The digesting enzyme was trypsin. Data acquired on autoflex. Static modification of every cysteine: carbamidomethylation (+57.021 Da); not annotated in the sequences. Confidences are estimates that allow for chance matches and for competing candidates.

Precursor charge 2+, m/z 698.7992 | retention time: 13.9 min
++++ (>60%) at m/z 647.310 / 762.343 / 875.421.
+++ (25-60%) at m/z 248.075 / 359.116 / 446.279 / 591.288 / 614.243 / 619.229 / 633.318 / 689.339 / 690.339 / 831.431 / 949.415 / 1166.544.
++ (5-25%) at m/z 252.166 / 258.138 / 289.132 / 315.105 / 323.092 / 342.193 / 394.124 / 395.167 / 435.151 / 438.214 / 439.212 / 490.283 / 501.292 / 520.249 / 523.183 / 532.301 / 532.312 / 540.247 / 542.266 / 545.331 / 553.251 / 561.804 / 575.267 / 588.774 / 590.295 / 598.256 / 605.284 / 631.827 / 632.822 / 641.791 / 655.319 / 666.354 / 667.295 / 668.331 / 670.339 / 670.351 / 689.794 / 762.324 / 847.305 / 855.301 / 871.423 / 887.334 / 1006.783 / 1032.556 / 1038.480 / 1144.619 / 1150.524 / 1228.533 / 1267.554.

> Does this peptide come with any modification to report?
Negative.

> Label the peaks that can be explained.
647.31  y5
762.34  y6 +D
875.42  y7 +L
438.21  y7++
1038.48  y8 +Y
1166.54  y9 +Q
359.12  b3 +DDQ
575.27  y9-NH3++
847.31  b7-H2O
689.79  precursor-H2O++

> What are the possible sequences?
DDQYLDDCKPK
Estimated confidence: 99%
Other candidates: none

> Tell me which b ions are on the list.
b3.

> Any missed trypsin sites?
None were missed.

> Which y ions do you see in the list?
y5, y6, y7, y8 and y9.

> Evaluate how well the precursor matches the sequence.
m/z (calc) = 698.8061; error = -9.9 ppm.